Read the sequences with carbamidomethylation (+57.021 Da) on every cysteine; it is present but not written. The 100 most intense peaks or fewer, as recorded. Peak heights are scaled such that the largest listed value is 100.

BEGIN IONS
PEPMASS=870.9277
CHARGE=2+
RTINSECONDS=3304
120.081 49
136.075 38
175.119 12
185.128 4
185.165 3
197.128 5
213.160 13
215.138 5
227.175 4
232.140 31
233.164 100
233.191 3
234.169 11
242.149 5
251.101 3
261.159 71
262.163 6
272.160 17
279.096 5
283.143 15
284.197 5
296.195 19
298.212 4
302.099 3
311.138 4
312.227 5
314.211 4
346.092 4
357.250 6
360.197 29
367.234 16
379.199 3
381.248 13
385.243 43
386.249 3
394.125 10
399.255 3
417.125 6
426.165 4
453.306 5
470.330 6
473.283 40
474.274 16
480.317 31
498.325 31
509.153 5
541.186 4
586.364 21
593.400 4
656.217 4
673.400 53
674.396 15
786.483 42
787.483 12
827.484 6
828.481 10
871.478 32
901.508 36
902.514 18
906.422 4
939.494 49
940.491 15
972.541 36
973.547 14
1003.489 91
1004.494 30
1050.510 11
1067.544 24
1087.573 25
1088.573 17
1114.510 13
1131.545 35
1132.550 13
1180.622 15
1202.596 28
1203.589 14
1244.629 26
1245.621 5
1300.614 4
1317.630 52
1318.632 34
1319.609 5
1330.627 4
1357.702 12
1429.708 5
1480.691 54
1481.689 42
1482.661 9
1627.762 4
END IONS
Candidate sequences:
  IFYDDDADLSIIQGR: almost certain, 99%
Modified residues: none
Monoisotopic mass: 1739.8366 Da
Mass error: +2.4 ppm
Explained intensity: 57%
Backbone bonds with an ion: 14 of 14
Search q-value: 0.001
Protein match: Ketol-acid reductoisomerase (NADP(+)) (ilvC, A0A9R0NT84)
Ions assigned:
immonium F	120.081
immonium Y	136.075
y_1+	175.119
int(II)	227.175
y_2+	232.140
a_2+	233.164
a_2+ 13C	234.169
int(IQ)	242.149
int(YD-CO)	251.101
b_2+	261.159
b_2+ 13C	262.163
int(YD)	279.096
int(FY-CO)	283.143
int(DDA)	302.099
int(FY)	311.138
y_3+	360.197
int(YDD)	394.125
int(DDDA)	417.125
int(FYD)	426.165
y_4+	473.283
int(YDDD)	509.153
y_5+	586.364
y_6+	673.400
y_7+	786.483
y_7+ 13C	787.483
y_8+	901.508
y_8+ 13C	902.514
y_9+	972.541
y_9+ 13C	973.547
y_10+	1087.573
y_10+ 13C	1088.573
y_11+	1202.596
y_12-NH3+	1300.614
y_12+	1317.630
y_12+ 13C	1318.632
y_13+	1480.691
y_13+ 13C	1481.689
y_14+	1627.762

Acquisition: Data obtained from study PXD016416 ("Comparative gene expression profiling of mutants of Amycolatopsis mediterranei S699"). Species sampled: Amycolatopsis mediterranei S699. Sample conditions: material: cells. Digestion: trypsin. The measurements were made on Q Exactive.